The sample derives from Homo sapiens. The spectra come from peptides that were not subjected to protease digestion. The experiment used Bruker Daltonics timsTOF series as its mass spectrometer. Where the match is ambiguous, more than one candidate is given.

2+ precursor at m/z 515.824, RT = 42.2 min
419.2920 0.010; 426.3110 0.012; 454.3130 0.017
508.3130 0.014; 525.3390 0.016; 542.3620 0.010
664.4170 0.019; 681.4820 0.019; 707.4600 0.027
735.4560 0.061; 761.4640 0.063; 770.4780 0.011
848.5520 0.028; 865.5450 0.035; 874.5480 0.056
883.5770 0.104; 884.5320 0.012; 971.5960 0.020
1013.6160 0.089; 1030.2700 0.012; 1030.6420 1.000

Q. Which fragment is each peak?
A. 761.4640 y7 | 874.5480 y8 | 454.3130 b4 | 664.4170 b6-17 | 735.4560 b7-17 | 848.5520 b8-17 | 426.3110 a4 | 1030.6420 p

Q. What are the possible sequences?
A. RLALARALF (confidence 0.99)